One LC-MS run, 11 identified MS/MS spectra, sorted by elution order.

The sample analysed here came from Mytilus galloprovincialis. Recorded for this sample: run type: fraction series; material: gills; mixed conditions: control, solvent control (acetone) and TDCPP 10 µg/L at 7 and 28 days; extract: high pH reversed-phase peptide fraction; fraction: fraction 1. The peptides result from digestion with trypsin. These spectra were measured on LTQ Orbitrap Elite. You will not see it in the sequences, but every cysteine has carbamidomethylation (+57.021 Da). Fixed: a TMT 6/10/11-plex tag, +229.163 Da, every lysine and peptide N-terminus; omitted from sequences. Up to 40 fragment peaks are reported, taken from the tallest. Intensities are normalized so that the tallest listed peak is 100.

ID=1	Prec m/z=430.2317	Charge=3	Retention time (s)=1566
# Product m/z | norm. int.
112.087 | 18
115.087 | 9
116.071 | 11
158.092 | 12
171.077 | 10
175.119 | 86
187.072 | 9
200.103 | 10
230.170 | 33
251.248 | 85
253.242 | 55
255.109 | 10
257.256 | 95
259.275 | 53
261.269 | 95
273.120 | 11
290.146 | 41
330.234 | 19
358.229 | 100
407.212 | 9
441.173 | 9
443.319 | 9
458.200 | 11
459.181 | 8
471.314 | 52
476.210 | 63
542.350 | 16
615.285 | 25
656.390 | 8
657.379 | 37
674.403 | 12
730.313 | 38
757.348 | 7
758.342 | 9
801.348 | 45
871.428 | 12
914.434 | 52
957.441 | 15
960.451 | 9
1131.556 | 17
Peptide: QLADRGEDR
Estimated probability: 99%
Lower-ranked matches: none
Modifications: only the fixed ones
Elemental formula: C49[13C]4H90N17[15N]O19
Theoretical neutral mass: 1287.6734 Da
Error: -0.1 ppm
Fragment ions:
112.087  immonium R-NH3
158.092  y(1)-NH3
175.119  y(1)
187.072  internal-AD
230.170  whole tag
273.120  y(2)-NH3
290.146  y(2)
330.234  a(1)
358.229  b(1)
443.319  a(2)
458.200  y(4)-H2O
459.181  y(4)-NH3
471.314  b(2)
476.210  y(4)
542.350  b(3)
615.285  y(5)-NH3
657.379  b(4)
730.313  y(6)-NH3
801.348  y(7)-NH3
914.434  y(8)-NH3

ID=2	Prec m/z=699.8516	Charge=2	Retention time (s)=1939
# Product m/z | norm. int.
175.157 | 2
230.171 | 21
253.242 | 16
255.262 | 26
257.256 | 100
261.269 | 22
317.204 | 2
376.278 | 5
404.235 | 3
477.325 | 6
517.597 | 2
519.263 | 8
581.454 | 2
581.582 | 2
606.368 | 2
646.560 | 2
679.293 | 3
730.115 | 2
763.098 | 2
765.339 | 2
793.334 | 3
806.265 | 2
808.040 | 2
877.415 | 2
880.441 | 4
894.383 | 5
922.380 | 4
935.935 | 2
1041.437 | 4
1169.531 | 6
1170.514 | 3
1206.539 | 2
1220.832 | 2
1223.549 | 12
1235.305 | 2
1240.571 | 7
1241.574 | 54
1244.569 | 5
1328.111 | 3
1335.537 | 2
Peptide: SSDCNETK
Estimated probability: 90%
Lower-ranked matches: none
Modifications: only the fixed ones
Elemental formula: C50[13C]8H97N13[15N]2O22S
Theoretical neutral mass: 1397.6862 Da
Error: +1.7 ppm
Protein's organism: Mytilus galloprovincialis
Fragment ions:
230.171  whole tag
317.204  b(1)
376.278  y(1)
404.235  b(2)
477.325  y(2)
519.263  b(3)
606.368  y(3)
679.293  b(4)
765.339  a(5)
793.334  b(5)
880.441  y(5)
894.383  a(6)
922.380  b(6)

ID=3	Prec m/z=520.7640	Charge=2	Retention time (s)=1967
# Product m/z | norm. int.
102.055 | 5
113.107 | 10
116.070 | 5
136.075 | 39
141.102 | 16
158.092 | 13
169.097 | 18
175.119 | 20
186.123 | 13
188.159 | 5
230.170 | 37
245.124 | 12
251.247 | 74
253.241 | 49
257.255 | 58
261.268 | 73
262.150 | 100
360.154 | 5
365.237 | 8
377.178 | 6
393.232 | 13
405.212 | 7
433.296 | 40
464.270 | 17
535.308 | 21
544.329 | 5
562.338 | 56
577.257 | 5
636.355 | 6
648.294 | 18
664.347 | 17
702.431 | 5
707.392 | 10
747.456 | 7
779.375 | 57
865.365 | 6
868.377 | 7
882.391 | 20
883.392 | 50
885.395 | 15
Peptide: YAAEDSR
Estimated probability: 99%
Lower-ranked matches: none
Modifications: only the fixed ones
Elemental formula: C41[13C]4H70N11[15N]O16
Theoretical neutral mass: 1039.5137 Da
Error: -0.3 ppm
Protein's organism: Mytilus galloprovincialis
Fragment ions:
102.055  immonium E
136.075  immonium Y
158.092  y(1)-NH3
175.119  y(1)
230.170  whole tag
245.124  y(2)-NH3
262.150  y(2)
360.154  y(3)-NH3
365.237  a(1)
377.178  y(3)
393.232  b(1)
464.270  b(2)
535.308  b(3)
577.257  y(5)
636.355  a(4)
648.294  y(6)
664.347  b(4)
779.375  b(5)

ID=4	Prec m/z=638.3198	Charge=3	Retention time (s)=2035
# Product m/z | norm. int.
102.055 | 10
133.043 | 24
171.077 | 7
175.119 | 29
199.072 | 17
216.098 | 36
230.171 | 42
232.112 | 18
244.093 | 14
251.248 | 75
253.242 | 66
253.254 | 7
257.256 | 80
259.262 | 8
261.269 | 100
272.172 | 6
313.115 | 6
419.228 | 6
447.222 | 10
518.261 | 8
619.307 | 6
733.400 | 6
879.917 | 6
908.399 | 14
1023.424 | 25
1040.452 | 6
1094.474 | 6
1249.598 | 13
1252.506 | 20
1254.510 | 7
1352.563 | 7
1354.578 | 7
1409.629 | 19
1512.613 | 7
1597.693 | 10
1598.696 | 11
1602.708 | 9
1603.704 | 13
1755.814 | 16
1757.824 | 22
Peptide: GCATSSDDKAASER
Estimated probability: 90%
Lower-ranked matches: none
Modifications: only the fixed ones
Elemental formula: C70[13C]8H131N21[15N]2O30S
Theoretical neutral mass: 1911.9362 Da
Error: +0.7 ppm
Protein's organism: Mytilus galloprovincialis
Fragment ions:
102.055  immonium E
133.043  immonium C(cam)
175.119  y(1)
230.171  whole tag
419.228  a(2)
447.222  b(2)
518.261  b(3)
619.307  b(4)
908.399  b(7)
1023.424  b(8)

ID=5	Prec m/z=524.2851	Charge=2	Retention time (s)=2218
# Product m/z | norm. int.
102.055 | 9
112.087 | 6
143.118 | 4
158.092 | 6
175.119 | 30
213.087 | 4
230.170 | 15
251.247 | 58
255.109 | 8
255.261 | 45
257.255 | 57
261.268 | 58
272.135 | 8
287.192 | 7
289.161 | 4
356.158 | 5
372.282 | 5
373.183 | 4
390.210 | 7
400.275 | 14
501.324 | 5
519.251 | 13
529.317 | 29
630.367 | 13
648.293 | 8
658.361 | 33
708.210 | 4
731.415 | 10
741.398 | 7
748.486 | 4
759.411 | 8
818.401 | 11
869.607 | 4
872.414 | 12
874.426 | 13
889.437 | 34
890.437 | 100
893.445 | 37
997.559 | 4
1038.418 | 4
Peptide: GLEETNR
Estimated probability: 99%
Lower-ranked matches: none
Modifications: only the fixed ones
Elemental formula: C40[13C]4H75N12[15N]O16
Theoretical neutral mass: 1046.5559 Da
Error: -0.3 ppm
Fragment ions:
102.055  immonium E
112.087  immonium R-NH3
158.092  y(1)-NH3
175.119  y(1)
230.170  whole tag
272.135  y(2)-NH3
287.192  b(1)
289.161  y(2)
372.282  a(2)
373.183  y(3)-NH3
390.210  y(3)
400.275  b(2)
501.324  a(3)
519.251  y(4)
529.317  b(3)
630.367  a(4)
648.293  y(5)
658.361  b(4)
731.415  a(5)
741.398  b(5)-H2O
759.411  b(5)

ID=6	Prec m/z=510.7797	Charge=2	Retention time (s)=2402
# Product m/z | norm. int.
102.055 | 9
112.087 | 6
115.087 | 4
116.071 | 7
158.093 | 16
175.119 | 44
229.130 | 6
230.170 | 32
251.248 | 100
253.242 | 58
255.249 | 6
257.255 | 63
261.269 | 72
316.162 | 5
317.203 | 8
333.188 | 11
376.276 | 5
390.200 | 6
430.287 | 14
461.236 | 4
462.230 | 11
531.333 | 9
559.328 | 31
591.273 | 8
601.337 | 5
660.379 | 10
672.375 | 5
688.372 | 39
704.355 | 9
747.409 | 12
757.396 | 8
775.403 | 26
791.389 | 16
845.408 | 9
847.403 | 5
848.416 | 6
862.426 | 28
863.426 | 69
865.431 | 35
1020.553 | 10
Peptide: SLEESAR
Estimated probability: 99%
Lower-ranked matches: none
Modifications: only the fixed ones
Elemental formula: C39[13C]4H74N11[15N]O16
Theoretical neutral mass: 1019.5450 Da
Error: -0.2 ppm
Protein's organism: Mytilus galloprovincialis
Fragment ions:
102.055  immonium E
112.087  immonium R-NH3
158.093  y(1)-NH3
175.119  y(1)
229.130  y(2)-NH3
230.170  whole tag
316.162  y(3)-NH3
317.203  b(1)
333.188  y(3)
430.287  b(2)
462.230  y(4)
531.333  a(3)
559.328  b(3)
591.273  y(5)
660.379  a(4)
688.372  b(4)
704.355  y(6)
747.409  a(5)
757.396  b(5)-H2O
775.403  b(5)
1020.553  p

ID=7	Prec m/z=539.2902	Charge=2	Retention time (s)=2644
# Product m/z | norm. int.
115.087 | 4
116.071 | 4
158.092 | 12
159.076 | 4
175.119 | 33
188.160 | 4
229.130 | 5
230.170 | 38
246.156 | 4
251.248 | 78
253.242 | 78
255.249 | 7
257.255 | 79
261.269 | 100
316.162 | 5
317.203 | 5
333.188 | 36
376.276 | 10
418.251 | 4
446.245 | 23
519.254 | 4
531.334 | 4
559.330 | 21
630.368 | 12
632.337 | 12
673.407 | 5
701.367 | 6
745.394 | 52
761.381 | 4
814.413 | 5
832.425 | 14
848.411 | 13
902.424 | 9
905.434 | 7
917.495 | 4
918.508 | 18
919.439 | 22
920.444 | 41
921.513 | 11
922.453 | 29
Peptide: SELADSAR
Estimated probability: 99%
Lower-ranked matches: none
Modifications: only the fixed ones
Elemental formula: C41[13C]4H77N12[15N]O17
Theoretical neutral mass: 1076.5665 Da
Error: -0.6 ppm
Protein's organism: Mytilus galloprovincialis
Fragment ions:
158.092  y(1)-NH3
175.119  y(1)
229.130  y(2)-NH3
230.170  whole tag
246.156  y(2)
316.162  y(3)-NH3
317.203  b(1)
333.188  y(3)
418.251  a(2)
446.245  b(2)
519.254  y(5)
531.334  a(3)
559.330  b(3)
630.368  b(4)
632.337  y(6)
745.394  b(5)
761.381  y(7)
814.413  b(6)-H2O
832.425  b(6)

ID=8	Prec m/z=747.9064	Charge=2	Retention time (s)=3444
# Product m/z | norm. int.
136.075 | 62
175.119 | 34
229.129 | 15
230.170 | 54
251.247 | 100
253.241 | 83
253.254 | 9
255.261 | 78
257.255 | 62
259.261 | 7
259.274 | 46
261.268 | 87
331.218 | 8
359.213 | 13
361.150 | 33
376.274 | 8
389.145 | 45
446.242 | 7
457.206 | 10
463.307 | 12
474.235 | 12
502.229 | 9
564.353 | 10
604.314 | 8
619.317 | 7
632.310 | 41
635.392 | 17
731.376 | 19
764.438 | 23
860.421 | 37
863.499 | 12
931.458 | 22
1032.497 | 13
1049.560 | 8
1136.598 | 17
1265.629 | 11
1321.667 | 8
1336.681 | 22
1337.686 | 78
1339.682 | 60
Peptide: ESGEVEATSK
Estimated probability: 99%
Lower-ranked matches: none
Modifications: only the fixed ones
Elemental formula: C57[13C]8H109N13[15N]2O24
Theoretical neutral mass: 1493.7979 Da
Error: +0.2 ppm
Protein's organism: Mytilus galloprovincialis
Fragment ions:
230.170  whole tag
331.218  a(1)
359.213  b(1)
376.274  y(1)
446.242  b(2)
463.307  y(2)
564.353  y(3)
604.314  a(4)
632.310  b(4)
635.392  y(4)
731.376  b(5)
764.438  y(5)
860.421  b(6)
863.499  y(6)
931.458  b(7)
1032.497  b(8)
1049.560  y(8)
1136.598  y(9)

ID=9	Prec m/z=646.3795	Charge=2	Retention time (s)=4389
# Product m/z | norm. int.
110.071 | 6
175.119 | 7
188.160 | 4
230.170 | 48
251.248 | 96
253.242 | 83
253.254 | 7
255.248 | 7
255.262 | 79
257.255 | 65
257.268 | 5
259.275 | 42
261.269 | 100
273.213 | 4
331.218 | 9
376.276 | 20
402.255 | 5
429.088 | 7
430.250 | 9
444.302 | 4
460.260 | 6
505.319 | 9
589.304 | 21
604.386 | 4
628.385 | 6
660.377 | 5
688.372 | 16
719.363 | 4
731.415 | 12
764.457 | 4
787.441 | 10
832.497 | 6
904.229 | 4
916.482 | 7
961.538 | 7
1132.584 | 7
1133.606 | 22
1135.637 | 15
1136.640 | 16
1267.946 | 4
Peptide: TEEVVEK
Estimated probability: 90%
Lower-ranked matches: none
Modifications: only the fixed ones
Elemental formula: C51[13C]8H100N10[15N]2O19
Theoretical neutral mass: 1290.7437 Da
Error: +0.6 ppm
Protein's organism: Mytilus galloprovincialis
Fragment ions:
230.170  whole tag
331.218  b(1)
376.276  y(1)
460.260  b(2)
505.319  y(2)
589.304  b(3)
604.386  y(3)
660.377  a(4)
688.372  b(4)
787.441  b(5)
832.497  y(5)
916.482  b(6)
961.538  y(6)

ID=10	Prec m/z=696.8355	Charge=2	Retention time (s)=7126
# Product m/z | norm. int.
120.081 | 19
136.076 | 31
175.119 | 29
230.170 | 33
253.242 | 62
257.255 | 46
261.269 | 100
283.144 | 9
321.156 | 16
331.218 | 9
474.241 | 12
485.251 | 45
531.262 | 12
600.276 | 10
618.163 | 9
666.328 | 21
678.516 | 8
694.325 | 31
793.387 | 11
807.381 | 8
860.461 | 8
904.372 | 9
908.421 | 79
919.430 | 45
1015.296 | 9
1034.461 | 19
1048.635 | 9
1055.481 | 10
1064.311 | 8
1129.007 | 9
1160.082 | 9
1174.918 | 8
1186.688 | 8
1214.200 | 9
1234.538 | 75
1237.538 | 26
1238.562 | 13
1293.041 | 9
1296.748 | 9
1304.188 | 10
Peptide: EDGYVDFYR
Estimated probability: 99%
Lower-ranked matches: none
Modifications: only the fixed ones
Elemental formula: C61[13C]4H90N13[15N]O20
Theoretical neutral mass: 1391.6560 Da
Error: +0.3 ppm
Protein's organism: Mytilus galloprovincialis
Fragment ions:
120.081  immonium F
136.076  immonium Y
175.119  y(1)
230.170  whole tag
321.156  y(2)-NH3
331.218  a(1)
474.241  b(2)
485.251  y(3)
531.262  b(3)
600.276  y(4)
666.328  a(4)
694.325  b(4)
793.387  b(5)
908.421  b(6)
919.430  y(7)
1034.461  y(8)
1055.481  b(7)

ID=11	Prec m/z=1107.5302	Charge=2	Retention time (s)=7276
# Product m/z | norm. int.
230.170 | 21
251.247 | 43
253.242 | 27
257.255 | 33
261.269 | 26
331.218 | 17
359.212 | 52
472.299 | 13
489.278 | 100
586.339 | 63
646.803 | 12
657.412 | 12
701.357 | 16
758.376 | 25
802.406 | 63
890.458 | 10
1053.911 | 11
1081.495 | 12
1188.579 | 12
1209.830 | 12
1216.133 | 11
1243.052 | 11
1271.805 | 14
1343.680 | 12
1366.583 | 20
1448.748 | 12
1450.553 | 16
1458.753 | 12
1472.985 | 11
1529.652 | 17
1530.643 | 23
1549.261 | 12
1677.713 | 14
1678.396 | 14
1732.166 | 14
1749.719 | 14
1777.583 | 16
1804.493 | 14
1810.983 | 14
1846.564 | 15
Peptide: EINVYGNDYDTPDGTGVR
Estimated probability: 90%
Lower-ranked matches: none
Modifications: only the fixed ones
Elemental formula: C92[13C]4H145N24[15N]O35
Theoretical neutral mass: 2213.0439 Da
Error: +0.9 ppm
Fragment ions:
230.170  whole tag
331.218  a(1)
359.212  b(1)
472.299  b(2)
489.278  y(5)
586.339  b(3)
701.357  y(7)
802.406  y(8)
1366.583  y(13)
1529.652  y(14)
1530.643  y(14) M+1